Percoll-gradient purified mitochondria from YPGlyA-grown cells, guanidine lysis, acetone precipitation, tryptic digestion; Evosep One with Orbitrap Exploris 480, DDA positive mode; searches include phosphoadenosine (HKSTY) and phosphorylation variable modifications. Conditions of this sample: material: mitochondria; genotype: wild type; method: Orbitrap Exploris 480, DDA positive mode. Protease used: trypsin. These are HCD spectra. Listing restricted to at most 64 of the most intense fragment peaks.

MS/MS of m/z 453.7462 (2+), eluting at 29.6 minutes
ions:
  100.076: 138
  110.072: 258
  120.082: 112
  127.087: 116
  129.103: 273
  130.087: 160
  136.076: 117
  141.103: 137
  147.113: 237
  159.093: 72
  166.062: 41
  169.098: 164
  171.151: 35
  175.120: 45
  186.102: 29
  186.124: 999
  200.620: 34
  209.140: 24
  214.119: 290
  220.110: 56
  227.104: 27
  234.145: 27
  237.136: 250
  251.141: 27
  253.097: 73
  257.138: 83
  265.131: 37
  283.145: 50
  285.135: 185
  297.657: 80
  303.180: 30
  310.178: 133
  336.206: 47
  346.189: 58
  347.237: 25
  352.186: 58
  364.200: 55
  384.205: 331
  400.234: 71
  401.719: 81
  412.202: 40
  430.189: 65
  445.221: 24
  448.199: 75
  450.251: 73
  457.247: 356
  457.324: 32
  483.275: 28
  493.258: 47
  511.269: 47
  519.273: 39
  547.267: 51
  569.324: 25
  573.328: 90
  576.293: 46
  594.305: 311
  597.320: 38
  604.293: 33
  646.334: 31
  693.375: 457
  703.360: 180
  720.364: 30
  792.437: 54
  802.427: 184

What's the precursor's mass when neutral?
First m/z − 1.00728, then × 2: 905.478 Da.

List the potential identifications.
NVVHFYK, almost certain

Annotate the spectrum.
147.113 y1, 310.178 y2, 457.247 y3, 594.305 y4, 297.657 y4²⁺, 693.375 y5, 792.437 y6, 214.119 b2, 450.251 b4, 597.320 b5, 129.103 y1-H2O, 130.087 y1-NH3, 576.293 y4-H2O, 186.124 a2, 569.324 a5, 209.140 VH-CO internal, 237.136 VH internal, 285.135 HF internal, 336.206 VVH internal, 384.205 VHF internal, 448.199 HFY internal, 483.275 VVHF internal, 547.267 VHFY internal, 110.072 H immonium, 120.082 F immonium, 136.076 Y immonium

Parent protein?
ATP synthase subunit f, mitochondrial (ATP17, Q06405), residues 32 to 38.

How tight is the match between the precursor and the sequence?
theoretical_mz=453.7452; error=+2.1 ppm.